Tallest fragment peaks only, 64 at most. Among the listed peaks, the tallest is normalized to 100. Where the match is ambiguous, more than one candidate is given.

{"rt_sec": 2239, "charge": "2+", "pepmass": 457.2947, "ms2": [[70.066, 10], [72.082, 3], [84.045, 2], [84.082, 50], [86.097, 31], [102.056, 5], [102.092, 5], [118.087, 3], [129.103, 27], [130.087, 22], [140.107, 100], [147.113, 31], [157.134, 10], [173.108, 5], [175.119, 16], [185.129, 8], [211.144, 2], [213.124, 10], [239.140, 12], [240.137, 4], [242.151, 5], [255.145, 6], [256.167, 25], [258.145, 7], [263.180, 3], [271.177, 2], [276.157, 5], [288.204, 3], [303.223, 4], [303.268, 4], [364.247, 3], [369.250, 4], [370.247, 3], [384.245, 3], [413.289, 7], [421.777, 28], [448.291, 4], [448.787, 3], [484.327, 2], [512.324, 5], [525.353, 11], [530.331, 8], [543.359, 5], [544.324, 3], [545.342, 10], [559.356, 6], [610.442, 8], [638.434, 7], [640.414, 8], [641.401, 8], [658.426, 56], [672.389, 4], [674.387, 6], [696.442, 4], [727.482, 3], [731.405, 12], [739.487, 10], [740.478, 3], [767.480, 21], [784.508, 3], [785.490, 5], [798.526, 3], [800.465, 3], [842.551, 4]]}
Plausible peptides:
- AK[Propionyl]LRIEK 0.90
Molecular formula: C41H76N12O11
Monoisotopic mass: 912.5757 Da
Intensity explained: 59%
Bond coverage: 6 of 6
Protein match: Hsp90 co-chaperone Cdc37 (CDC37, Q16543)
Taxon: Homo sapiens
Assignments: E-H2O immonium (84.045), K-NH3 immonium (84.082), L/I immonium (86.097), E immonium (102.056), y(1)-H2O (129.103), y(1)-NH3 (130.087), y(1) (147.113), b(2)-NH3 (239.140), b(2) (256.167), y(2)-H2O (258.145), b(4) 2+ (263.180), y(2) (276.157), b(3) (369.250), b(6) 2+ (384.245), y(6) 2+ (421.777), precursor-H2O 2+ (448.291), precursor-NH3 2+ (448.787), internal LRIE (512.324), b(4) (525.353), y(4) (545.342), a(5) (610.442), b(5) (638.434), y(5)-H2O (640.414), y(5)-NH3 (641.401), y(5) (658.426), a(6) (739.487), b(6) (767.480), y(6) (842.551)

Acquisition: This one is from Homo sapiens. The enzyme used for digestion was trypsin. Data were collected with HCD fragmentation on Q Exactive HF.